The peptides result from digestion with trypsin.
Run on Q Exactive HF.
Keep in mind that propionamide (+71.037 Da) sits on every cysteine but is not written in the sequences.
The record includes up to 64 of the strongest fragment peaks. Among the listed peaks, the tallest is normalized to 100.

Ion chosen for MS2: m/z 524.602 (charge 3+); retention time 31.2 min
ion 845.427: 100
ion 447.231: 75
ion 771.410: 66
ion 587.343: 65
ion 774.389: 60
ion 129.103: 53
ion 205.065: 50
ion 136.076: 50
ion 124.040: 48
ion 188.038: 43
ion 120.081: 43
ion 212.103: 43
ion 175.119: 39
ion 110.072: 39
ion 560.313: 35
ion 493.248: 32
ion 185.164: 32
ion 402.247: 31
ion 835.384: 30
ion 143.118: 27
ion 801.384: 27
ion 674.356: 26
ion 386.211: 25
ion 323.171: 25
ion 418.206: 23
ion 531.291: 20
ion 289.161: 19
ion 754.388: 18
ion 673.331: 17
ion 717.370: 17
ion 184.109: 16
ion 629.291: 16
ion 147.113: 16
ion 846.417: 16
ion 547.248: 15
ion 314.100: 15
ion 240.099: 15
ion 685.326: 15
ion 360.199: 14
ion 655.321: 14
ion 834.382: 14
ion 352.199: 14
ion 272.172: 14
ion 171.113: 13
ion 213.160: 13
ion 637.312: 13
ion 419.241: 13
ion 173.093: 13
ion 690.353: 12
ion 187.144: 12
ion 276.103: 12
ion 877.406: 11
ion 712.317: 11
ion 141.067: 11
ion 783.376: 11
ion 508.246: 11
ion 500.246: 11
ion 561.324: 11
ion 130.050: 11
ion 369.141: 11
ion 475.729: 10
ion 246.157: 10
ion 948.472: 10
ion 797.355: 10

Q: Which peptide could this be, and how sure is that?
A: TLHSSFQPNISQGR, 0.99

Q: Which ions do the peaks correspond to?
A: 110.072 imm. H; 120.081 imm. F; 175.119 y(1); 187.144 a(2); 352.199 b(3); 360.199 y(3); 386.211 y(7)^2+; 447.231 y(4); 508.246 b(5)-H2O; 560.313 y(5); 655.321 b(6)-H2O; 673.331 b(6); 674.356 y(6); 754.388 y(7)-NH3; 771.410 y(7); 783.376 b(7)-H2O; 801.384 b(7)

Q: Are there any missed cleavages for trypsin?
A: Missed sites: 0.